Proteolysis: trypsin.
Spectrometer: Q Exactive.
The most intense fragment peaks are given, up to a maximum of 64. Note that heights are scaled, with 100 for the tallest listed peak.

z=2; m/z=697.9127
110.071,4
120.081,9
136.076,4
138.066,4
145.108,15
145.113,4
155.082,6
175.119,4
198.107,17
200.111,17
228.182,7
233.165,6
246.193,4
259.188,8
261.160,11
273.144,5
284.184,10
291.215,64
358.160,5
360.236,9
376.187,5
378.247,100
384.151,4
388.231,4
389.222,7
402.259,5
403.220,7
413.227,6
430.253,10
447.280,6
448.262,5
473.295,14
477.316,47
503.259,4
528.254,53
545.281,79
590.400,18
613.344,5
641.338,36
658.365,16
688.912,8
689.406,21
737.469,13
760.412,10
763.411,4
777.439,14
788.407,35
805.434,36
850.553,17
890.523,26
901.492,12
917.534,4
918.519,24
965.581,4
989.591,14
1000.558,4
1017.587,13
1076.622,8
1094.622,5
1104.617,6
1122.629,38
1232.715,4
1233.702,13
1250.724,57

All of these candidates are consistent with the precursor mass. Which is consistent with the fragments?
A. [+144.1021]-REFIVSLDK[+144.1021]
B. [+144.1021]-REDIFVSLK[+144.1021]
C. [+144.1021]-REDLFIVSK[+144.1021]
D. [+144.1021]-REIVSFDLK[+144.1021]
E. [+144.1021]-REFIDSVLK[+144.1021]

Option C.

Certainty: secure
Fragment assignments: 120.081 (Imm-F); 145.108 (whole tag); 233.165 (int(LF-CO)); 261.160 (int(LF)); 291.215 (y1); 358.160 (int(EDL)); 360.236 (y2-H2O); 376.187 (int(DLF)); 378.247 (y2); 402.259 (a2); 403.220 (b5^2+); 413.227 (b2-NH3); 430.253 (b2); 477.316 (y3); 528.254 (b3-NH3); 545.281 (b3); 590.400 (y4); 641.338 (b4-NH3); 658.365 (b4); 688.912 (prec-H2O^2+); 689.406 (prec-NH3^2+); 737.469 (y5); 777.439 (a5); 788.407 (b5-NH3); 805.434 (b5); 850.553 (y6); 890.523 (a6); 901.492 (b6-NH3); 918.519 (b6); 965.581 (y7); 989.591 (a7); 1000.558 (b7-NH3); 1017.587 (b7); 1076.622 (y8-H2O); 1094.622 (y8); 1104.617 (b8)